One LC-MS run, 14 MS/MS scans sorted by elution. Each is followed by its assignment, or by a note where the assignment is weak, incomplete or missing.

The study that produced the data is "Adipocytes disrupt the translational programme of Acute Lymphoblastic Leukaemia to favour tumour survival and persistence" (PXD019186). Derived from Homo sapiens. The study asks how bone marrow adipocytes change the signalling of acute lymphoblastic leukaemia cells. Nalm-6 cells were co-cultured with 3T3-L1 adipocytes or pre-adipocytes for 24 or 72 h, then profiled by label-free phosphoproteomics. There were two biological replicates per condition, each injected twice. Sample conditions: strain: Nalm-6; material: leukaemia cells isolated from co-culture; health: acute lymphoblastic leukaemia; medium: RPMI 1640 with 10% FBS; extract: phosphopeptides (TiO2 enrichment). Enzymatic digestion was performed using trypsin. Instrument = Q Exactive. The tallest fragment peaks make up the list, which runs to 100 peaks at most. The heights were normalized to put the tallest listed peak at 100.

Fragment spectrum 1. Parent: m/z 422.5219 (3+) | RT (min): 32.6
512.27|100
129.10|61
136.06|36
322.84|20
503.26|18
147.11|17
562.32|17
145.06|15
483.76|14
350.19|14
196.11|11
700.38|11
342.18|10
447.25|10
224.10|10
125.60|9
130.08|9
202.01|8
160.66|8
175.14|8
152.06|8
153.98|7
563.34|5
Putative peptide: GSGS[Phospho]PTHSLSQK
How sure: highly likely, 85%
Not ruled out: GSGSPT[Phospho]HSLSQK - less likely, 5%
Localization is not certain.
Fragment assignments under the best match: 512.27 -> y10-H3PO4²⁺, 129.10 -> y1-H2O, 147.11 -> y1, 562.32 -> y5, 145.06 -> b2, 483.76 -> y9-H3PO4²⁺, 350.19 -> y6²⁺

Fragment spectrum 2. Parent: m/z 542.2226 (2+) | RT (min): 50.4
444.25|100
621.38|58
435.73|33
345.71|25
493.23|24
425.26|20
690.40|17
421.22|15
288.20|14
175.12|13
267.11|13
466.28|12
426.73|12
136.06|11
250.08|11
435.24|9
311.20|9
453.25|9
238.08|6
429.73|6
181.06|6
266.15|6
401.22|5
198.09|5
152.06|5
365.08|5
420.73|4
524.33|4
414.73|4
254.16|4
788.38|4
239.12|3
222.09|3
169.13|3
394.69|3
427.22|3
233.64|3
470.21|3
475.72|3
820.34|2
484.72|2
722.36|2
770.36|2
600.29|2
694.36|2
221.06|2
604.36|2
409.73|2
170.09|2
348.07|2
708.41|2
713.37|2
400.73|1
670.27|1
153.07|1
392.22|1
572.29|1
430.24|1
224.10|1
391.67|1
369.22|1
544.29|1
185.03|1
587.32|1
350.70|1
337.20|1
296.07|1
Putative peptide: S[Phospho]QS[Phospho]PVHLR
How sure: almost certain, 99%
Not ruled out: none close
Fragment assignments: 621.38 -> y5, 345.71 -> y6-H3PO4²⁺, 493.23 -> precursor-H3PO4²⁺, 425.26 -> y3, 690.40 -> y6-H3PO4, 288.20 -> y2, 175.12 -> y1, 311.20 -> y5²⁺, 198.09 -> b2-H3PO4, 365.08 -> b3-H3PO4, 524.33 -> y4, 788.38 -> y6, 394.69 -> y6²⁺, 770.36 -> y6-H2O, 604.36 -> y5-NH3, 409.73 -> y7-H3PO4²⁺, 296.07 -> b2

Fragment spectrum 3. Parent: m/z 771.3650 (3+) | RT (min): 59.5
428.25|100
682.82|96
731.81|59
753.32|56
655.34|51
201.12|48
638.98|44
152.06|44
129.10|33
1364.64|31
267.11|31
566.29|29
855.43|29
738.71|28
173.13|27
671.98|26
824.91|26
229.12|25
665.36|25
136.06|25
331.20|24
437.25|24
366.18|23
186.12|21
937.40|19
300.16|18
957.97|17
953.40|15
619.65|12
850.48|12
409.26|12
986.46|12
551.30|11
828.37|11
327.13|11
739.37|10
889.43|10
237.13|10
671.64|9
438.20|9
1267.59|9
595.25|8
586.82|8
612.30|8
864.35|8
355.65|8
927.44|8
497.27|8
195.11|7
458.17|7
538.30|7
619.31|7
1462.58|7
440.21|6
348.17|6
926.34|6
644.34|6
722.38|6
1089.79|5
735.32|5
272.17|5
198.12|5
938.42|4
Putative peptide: SLVHEVGKPPQDVTDDS[Phospho]PPSK
How sure: almost certain, 98%
Not ruled out: none close
Fragment assignments: 428.25 -> y4, 682.82 -> y13-H3PO4²⁺, 731.81 -> y13²⁺, 201.12 -> b2, 129.10 -> y1-H2O, 1364.64 -> y13-H3PO4, 267.11 -> int. HE, 566.29 -> b5, 738.71 -> precursor-H3PO4³⁺, 173.13 -> a2, 824.91 -> y16-H3PO4²⁺, 229.12 -> int. EV, 665.36 -> b6, 331.20 -> y3, 437.25 -> b4, 366.18 -> int. VHE, 186.12 -> int. GK, 957.97 -> y18-H3PO4²⁺, 850.48 -> b8, 409.26 -> a4, 828.37 -> y8-H3PO4, 889.43 -> y17-H3PO4²⁺, 237.13 -> int. VH, 671.64 -> y18³⁺, 438.20 -> int. PPQD, 1267.59 -> y12-H3PO4, 595.25 -> y5, 586.82 -> b11²⁺, 612.30 -> y6-H3PO4, 927.44 -> y9-H3PO4, 497.27 -> y5-H3PO4, 195.11 -> int. PP, 538.30 -> a5, 440.21 -> int. PQDV, 348.17 -> int. VHE-H2O, 926.34 -> y8, 644.34 -> b12²⁺, 722.38 -> b7, 938.42 -> y17²⁺

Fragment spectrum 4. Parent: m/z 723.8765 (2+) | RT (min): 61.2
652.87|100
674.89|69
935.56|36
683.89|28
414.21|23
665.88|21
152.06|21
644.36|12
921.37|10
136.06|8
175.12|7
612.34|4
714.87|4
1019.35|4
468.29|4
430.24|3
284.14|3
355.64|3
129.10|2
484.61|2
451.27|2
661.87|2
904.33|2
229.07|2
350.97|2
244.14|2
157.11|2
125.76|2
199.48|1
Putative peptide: RSTS[Phospho]PIIGSPPVR
How sure: highly likely, 85%
Not ruled out: none close
Fragment assignments: 674.89 -> precursor-H3PO4²⁺, 935.56 -> y9, 414.21 -> b4-H3PO4, 175.12 -> y1, 612.34 -> y6, 714.87 -> precursor-H2O²⁺, 468.29 -> y4, 451.27 -> y4-NH3, 244.14 -> b2, 157.11 -> y1-H2O

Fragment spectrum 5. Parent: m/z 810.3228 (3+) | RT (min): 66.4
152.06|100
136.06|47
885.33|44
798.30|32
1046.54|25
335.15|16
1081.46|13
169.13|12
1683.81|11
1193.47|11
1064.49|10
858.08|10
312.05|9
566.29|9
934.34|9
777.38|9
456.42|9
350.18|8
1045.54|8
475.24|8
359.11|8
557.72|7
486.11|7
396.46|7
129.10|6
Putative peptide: DLLHSEGS[Phospho]ENEGPVSSSSSDC[Carbamidomethyl]R
How sure: about even, 45%
Not ruled out: DLLHS[Phospho]EGSENEGPVSSSSSDC[Carbamidomethyl]R - less likely, 15%
Localization is not certain.
Fragment assignments under the best match: 885.33 -> y8, 798.30 -> y7, 335.15 -> y2, 1081.46 -> y10, 566.29 -> b5

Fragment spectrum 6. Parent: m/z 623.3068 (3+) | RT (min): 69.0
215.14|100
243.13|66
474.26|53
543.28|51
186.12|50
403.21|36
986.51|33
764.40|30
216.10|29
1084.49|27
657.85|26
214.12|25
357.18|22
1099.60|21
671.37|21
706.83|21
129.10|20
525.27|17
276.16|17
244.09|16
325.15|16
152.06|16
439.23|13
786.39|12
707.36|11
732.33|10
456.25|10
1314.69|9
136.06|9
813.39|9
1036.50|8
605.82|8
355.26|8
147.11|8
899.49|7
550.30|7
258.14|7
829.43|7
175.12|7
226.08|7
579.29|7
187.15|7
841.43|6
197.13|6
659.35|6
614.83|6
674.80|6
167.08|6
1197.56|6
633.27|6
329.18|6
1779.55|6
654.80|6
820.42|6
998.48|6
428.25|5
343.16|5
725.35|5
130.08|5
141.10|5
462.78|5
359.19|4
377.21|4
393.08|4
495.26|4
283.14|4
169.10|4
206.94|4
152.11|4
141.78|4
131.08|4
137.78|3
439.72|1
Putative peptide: LENVSQLSLDKS[Phospho]PTEK
How sure: almost certain, 99%
Not ruled out: none close
Fragment assignments: 215.14 -> a2, 243.13 -> b2, 474.26 -> y4, 543.28 -> b5, 186.12 -> int. NV-CO, 986.51 -> y9-H3PO4, 764.40 -> y14-H3PO4²⁺, 216.10 -> int. SQ, 1084.49 -> y9, 657.85 -> y12-H3PO4²⁺, 214.12 -> int. NV, 357.18 -> b3, 1099.60 -> y10-H3PO4, 671.37 -> y6-H3PO4, 706.83 -> y12²⁺, 129.10 -> y1-H2O, 525.27 -> b5-H2O, 276.16 -> y2, 244.09 -> int. EN, 325.15 -> int. ENV-H2O, 786.39 -> y7-H3PO4, 456.25 -> b4, 1314.69 -> y12-H3PO4, 813.39 -> y14²⁺, 605.82 -> b11-NH3²⁺, 147.11 -> y1, 899.49 -> y8-H3PO4, 550.30 -> y10-H3PO4²⁺, 258.14 -> y2-H2O, 226.08 -> int. EN-H2O, 1197.56 -> y10, 329.18 -> a3, 654.80 -> y11-NH3²⁺, 428.25 -> a4, 343.16 -> int. ENV, 130.08 -> y1-NH3, 359.19 -> y3-H2O, 377.21 -> y3

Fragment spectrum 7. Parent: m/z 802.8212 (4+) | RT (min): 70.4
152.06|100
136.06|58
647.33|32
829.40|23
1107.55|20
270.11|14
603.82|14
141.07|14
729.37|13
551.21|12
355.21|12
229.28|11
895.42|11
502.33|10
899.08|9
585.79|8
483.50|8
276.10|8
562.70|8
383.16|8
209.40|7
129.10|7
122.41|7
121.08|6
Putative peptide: GT[Phospho]EPSTDGETS[Phospho]EAESNYSVSEHHDTILR
How sure: less likely, 20%
Not ruled out: GT[Phospho]EPS[Phospho]TDGETSEAESNYSVSEHHDTILR - less likely, 15%; GT[Phospho]EPSTDGET[Phospho]SEAESNYSVSEHHDTILR - less likely, 10%; GT[Phospho]EPST[Phospho]DGETSEAESNYSVSEHHDTILR - less likely, 10%
Localization is not certain.
Fragment assignments under the best match: 647.33 -> y11²⁺, 829.40 -> y14²⁺, 1107.55 -> y9, 270.11 -> b3-H3PO4, 603.82 -> y10²⁺, 141.07 -> b2-H3PO4, 502.33 -> y4

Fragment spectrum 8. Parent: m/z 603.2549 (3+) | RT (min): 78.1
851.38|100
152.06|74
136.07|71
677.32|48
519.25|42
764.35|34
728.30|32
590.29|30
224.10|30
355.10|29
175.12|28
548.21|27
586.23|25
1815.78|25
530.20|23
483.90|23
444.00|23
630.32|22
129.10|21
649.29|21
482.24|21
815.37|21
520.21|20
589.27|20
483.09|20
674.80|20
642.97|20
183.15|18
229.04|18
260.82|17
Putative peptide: S[Phospho]ST[Phospho]PLPTISSSAENTR
How sure: less likely, 35%
Not ruled out: SS[Phospho]T[Phospho]PLPTISSSAENTR - less likely, 30%; S[Phospho]S[Phospho]TPLPTISSSAENTR - less likely, 15%
Localization is not certain.
Fragment assignments under the best match: 851.38 -> y8, 677.32 -> y6, 519.25 -> y4, 764.35 -> y7, 590.29 -> y5, 175.12 -> y1, 548.21 -> b5-H3PO4

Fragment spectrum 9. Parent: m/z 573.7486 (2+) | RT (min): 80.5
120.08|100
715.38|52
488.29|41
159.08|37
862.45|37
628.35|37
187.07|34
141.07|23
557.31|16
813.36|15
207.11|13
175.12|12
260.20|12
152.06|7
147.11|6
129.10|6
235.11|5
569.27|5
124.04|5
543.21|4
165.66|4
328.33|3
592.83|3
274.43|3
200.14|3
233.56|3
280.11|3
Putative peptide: GEFSAS[Phospho]PMLK
How sure: almost certain, 99%
Not ruled out: none close
Fragment assignments: 120.08 -> Imm-F, 715.38 -> y7-H3PO4, 488.29 -> y4, 159.08 -> a2, 862.45 -> y8-H3PO4, 628.35 -> y6-H3PO4, 187.07 -> b2, 557.31 -> y5-H3PO4, 813.36 -> y7, 207.11 -> int. FS-CO, 260.20 -> y2, 147.11 -> y1, 129.10 -> y1-H2O, 235.11 -> int. FS

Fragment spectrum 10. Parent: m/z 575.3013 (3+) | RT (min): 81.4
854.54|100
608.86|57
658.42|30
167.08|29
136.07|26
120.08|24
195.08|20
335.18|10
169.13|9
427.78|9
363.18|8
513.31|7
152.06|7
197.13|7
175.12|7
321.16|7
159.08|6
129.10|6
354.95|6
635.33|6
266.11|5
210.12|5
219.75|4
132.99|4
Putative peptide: ASPAT[Phospho]PAGHPVSGLLLR
How sure: more likely than not, 65%
Not ruled out: AS[Phospho]PATPAGHPVSGLLLR - less likely, 25%
Localization is not certain.
Fragment assignments under the best match: 854.54 -> y8, 608.86 -> y12²⁺, 658.42 -> y6, 169.13 -> int. PV-CO, 427.78 -> y8²⁺, 363.18 -> int. PAGH, 197.13 -> int. PV, 175.12 -> y1, 159.08 -> b2

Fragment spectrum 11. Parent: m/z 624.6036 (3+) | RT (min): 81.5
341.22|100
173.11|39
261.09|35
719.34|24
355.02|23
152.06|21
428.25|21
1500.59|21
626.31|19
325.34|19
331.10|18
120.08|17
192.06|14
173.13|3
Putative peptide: MEIGDTLS[Phospho]TAEESSPPK
How sure: less likely, 20%
Not ruled out: MEIGDTLSTAEES[Phospho]SPPK - less likely, 15%; MEIGDT[Phospho]LSTAEESSPPK - less likely, 10%; MEIGDTLST[Phospho]AEESSPPK - less likely, 5%
Localization is not certain.
Fragment assignments under the best match: 341.22 -> y3, 261.09 -> b2, 428.25 -> y4, 626.31 -> y6-H2O

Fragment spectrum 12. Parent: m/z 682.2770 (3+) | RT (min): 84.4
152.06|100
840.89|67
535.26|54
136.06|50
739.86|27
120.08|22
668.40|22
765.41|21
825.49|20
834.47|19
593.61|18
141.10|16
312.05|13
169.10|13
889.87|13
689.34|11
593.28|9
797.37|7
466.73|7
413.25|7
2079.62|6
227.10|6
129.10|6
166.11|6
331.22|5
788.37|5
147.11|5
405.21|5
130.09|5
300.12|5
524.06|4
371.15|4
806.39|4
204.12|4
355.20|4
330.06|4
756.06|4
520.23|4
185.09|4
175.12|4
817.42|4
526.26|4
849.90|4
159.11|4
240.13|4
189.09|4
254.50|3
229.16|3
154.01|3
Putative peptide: APS[Phospho]DTGSLS[Phospho]PPWDQDRR
How sure: less likely, 30%
Not ruled out: APSDT[Phospho]GSLS[Phospho]PPWDQDRR - less likely, 15%; APS[Phospho]DT[Phospho]GSLSPPWDQDRR - less likely, 15%; APS[Phospho]DTGS[Phospho]LSPPWDQDRR - less likely, 15%
Localization is not certain.
Fragment assignments under the best match: 535.26 -> y8²⁺, 141.10 -> a2, 169.10 -> b2, 889.87 -> y15-H3PO4²⁺, 689.34 -> y5, 166.11 -> y2²⁺, 331.22 -> y2, 175.12 -> y1, 526.26 -> y8-H2O²⁺

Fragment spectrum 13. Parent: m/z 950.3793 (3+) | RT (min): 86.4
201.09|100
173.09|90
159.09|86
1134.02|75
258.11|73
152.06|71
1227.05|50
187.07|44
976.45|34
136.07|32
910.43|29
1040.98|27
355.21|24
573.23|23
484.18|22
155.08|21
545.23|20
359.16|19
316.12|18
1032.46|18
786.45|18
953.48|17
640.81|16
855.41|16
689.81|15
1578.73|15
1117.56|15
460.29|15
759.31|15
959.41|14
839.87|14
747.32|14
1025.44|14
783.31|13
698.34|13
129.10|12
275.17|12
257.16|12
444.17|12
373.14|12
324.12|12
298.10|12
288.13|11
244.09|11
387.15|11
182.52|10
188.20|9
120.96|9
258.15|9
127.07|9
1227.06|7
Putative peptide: AEGEWEDQEALDY[Phospho]FSDKES[Phospho]GKQK
How sure: about even, 55%
Not ruled out: AEGEWEDQEALDYFS[Phospho]DKES[Phospho]GKQK - less likely, 35%
Localization is not certain.
Fragment assignments under the best match: 201.09 -> b2, 173.09 -> a2, 159.09 -> Imm-W, 258.11 -> b3, 573.23 -> b5, 359.16 -> a4, 786.45 -> y7-H3PO4, 689.81 -> y11-H3PO4²⁺, 460.29 -> y4, 747.32 -> y12-H3PO4²⁺, 1025.44 -> y17-H3PO4²⁺, 129.10 -> y1-H2O, 275.17 -> y2, 257.16 -> y2-H2O, 444.17 -> int. DQEA, 387.15 -> b4, 258.15 -> y2-NH3

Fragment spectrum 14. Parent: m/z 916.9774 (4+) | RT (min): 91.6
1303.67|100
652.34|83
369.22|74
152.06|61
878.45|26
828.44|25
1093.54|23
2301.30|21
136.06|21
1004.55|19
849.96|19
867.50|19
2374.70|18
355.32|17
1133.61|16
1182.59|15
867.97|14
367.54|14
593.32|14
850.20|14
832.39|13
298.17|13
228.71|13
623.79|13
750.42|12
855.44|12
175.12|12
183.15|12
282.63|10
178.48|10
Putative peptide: VAS[Phospho]PLSPTSLTHTSRPPAALTPVPLSQGDLSHPPR
How sure: less likely, 20%
Not ruled out: VASPLS[Phospho]PTSLTHTSRPPAALTPVPLSQGDLSHPPR - less likely, 15%; VASPLSPTSLTHTSRPPAALT[Phospho]PVPLSQGDLSHPPR - less likely, 10%
Localization is not certain.
Fragment assignments under the best match: 1303.67 -> y12, 652.34 -> y12²⁺, 369.22 -> y3, 878.45 -> y8, 1093.54 -> y10, 593.32 -> y5, 298.17 -> int. PLS, 175.12 -> y1